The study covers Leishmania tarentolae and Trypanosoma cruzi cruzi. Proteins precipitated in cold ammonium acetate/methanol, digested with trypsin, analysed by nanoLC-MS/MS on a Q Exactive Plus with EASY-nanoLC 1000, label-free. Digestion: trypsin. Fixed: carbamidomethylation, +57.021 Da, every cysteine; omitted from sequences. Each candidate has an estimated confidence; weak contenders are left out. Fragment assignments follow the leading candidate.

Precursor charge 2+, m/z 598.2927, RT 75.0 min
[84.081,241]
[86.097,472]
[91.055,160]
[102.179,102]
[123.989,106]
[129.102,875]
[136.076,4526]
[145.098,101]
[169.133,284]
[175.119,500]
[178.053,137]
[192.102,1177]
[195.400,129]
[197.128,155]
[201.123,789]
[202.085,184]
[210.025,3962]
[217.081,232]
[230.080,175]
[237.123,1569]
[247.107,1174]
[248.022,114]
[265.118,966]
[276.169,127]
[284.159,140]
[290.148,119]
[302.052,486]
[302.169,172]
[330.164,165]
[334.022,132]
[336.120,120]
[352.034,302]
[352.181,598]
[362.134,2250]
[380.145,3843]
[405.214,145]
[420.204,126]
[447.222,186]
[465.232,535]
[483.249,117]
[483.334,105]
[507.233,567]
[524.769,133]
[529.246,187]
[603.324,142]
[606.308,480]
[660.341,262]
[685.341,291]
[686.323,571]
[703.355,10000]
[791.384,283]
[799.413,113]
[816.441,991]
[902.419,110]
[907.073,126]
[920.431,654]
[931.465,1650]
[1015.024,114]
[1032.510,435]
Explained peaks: 175.119 -> y1, 420.204 -> y3, 507.233 -> y4, 606.308 -> y5, 703.355 -> y6, 352.181 -> y6++, 816.441 -> y7, 931.465 -> y8, 1032.510 -> y9, 265.118 -> b2, 380.145 -> b3, 685.341 -> y6-H2O, 686.323 -> y6-NH3, 799.413 -> y7-NH3, 247.107 -> b2-H2O, 362.134 -> b3-H2O, 237.123 -> a2, 169.133 -> int. PV-CO, 197.128 -> int. PV, 217.081 -> int. TD, 284.159 -> int. PVS, 330.164 -> int. TDI, 529.246 -> int. PVSNM, 86.097 -> immonium L/I, 136.076 -> immonium Y
Peptide call: YTDIPVSNMR
ID confidence: confident, 99%
PTMs: none | Chemical formula: C51H82N14O17S | Matched intensity: 72% | Precursor neutral mass: 1194.571 Da | Termini: one end was not made by the enzyme | Order not fixed by the main ion series: N8-M9